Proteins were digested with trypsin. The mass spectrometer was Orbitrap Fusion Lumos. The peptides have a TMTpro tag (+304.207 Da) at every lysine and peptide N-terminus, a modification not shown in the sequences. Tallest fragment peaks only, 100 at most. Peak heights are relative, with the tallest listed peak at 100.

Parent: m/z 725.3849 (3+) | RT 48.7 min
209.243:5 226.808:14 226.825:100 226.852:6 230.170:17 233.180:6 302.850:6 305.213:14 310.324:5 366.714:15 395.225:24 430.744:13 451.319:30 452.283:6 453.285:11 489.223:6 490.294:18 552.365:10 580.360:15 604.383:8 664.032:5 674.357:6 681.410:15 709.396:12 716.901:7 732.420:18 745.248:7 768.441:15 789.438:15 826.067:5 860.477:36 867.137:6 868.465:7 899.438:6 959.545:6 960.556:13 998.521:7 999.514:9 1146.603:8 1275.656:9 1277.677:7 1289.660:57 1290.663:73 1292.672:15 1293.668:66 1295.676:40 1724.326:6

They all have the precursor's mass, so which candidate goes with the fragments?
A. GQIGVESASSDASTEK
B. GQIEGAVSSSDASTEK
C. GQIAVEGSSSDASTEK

The answer is GQIEGAVSSSDASTEK, option B.

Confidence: 99%
Ions assigned: 451.319 = y1, 580.360 = y2, 681.410 = y3, 768.441 = y4, 490.294 = b2, 732.420 = b4, 789.438 = b5, 860.477 = b6, 959.545 = b7, 305.213 = cleaved tag